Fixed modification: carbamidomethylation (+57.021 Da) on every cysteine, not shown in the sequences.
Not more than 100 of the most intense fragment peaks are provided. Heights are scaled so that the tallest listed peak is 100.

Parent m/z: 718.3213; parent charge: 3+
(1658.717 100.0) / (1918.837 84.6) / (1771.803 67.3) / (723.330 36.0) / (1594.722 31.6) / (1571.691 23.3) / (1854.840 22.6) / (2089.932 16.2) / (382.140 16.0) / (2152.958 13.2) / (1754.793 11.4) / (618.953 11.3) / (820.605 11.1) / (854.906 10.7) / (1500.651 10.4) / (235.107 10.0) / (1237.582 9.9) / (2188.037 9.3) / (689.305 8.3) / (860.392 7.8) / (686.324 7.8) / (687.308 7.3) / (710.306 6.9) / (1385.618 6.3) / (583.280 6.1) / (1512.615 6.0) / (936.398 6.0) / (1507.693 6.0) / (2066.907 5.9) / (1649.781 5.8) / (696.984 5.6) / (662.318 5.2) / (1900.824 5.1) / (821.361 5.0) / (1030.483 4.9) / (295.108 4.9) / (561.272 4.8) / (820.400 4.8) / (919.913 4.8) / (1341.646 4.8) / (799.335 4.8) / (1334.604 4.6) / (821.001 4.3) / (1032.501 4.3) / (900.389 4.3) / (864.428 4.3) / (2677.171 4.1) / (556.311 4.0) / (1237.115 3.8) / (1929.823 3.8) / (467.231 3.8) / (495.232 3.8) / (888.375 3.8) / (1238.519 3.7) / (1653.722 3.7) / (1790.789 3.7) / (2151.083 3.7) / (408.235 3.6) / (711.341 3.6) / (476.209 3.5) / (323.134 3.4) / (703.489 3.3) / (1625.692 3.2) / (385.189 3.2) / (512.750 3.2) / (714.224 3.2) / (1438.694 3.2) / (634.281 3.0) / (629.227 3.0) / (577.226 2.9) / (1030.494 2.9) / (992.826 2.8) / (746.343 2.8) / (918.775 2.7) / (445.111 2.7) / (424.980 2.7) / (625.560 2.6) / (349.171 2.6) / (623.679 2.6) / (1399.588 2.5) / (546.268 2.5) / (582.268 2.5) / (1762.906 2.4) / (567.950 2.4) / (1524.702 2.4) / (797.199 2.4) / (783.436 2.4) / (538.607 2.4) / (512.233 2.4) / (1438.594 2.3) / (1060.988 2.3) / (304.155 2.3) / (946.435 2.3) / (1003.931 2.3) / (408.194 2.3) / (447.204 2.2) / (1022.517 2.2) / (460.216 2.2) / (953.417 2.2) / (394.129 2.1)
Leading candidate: SFM(ox)ISADM(ox)AHAVHPNYSDK
Confidence in the match: 99%
Elemental formula: C92H137N25O31S2; Monoisotopic mass: 2151.9354 Da; Error: +3.1 ppm; Bond coverage: 13 of 18
Fragment matches: 1658.717: y15; 1918.837: y17; 1771.803: y16; 723.330: y6; 1594.722: y15-CH4SO; 1571.691: y14; 1854.840: y17-CH4SO; 382.140: b3; 1754.793: y16-NH3; 1500.651: y13; 235.107: b2; 689.305: y18+++; 860.392: y7; 1385.618: y12; 1507.693: y14-CH4SO; 696.984: prec-CH4SO+++; 1900.824: y17-H2O; 821.361: b15++; 467.231: a4; 495.232: b4; 577.226: int. PNYSD; 1030.494: y9; 349.171: y3; 512.233: y4; 1003.931: b18++; 408.194: int. FM(ox)I

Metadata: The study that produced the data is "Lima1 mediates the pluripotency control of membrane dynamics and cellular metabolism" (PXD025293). Material from Mus musculus was analysed. Recorded for this sample: treatment: proximity-dependent biotinylation of Lima1 interactors; extract: anti-biotin antibody enrichment of biotinylated peptides. The protease used was trypsin. Acquired on timsTOF Pro. Charge deconvolution was applied to those fragments whose charge was readable.